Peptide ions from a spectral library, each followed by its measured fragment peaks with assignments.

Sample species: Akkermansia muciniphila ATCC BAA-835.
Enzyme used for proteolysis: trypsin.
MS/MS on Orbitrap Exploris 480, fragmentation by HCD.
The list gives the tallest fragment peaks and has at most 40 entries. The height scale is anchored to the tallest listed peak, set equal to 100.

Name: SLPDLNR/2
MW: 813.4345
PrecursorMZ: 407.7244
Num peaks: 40
104.0529 5
110.0713 3
115.0865 2
120.0803 5
128.1072 4
129.1021 15
130.0860 3
136.0755 14
147.1128 6
157.1335 4
173.1283 84 a2
175.1190 13 y1
185.0917 5 PD-CO internal
187.1077 9
201.1232 14 b2
213.0871 8 PD internal
215.1020 6
218.1504 2
232.1405 2
244.1539 2
281.1245 3
289.1616 3 y2
298.6606 3 y5-H2O^2
300.6946 3
307.6662 85 y5^2
329.1923 9
357.2502 4
402.2458 38 y3
444.2470 3
487.2984 20
517.2726 49 y4
530.3403 6
572.3032 2
597.2977 5 y5-NH3
600.3846 7
614.3254 100 y5
631.3243 3
643.4249 3
702.3641 2
714.3691 9
P(correct): 99%

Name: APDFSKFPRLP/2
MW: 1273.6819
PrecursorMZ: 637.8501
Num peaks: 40
112.0867 14 imm R-NH3
115.0866 11
116.0710 8 y1
120.0808 100 imm F
129.1019 10
141.1027 7 a2
158.0925 40
159.5671 8
159.5845 9
175.1191 94
177.1030 22
190.0974 7
205.0980 11
289.1360 5
305.1617 34
316.1306 5
346.0728 7
362.1817 40
363.1871 41
379.2073 7
435.2004 15
436.2060 47
442.7519 5
463.1972 7
464.2016 23
482.3073 15 y4
578.2869 5
596.2932 19
602.3333 19 y10^2
620.2980 32
621.2916 14
629.3743 17 y5
787.4576 5
834.8906 6
844.5025 14 y7
884.4949 14
991.5628 7 y8
1019.4850 8
1020.4628 5
1106.6085 6 y9
P(correct): 99%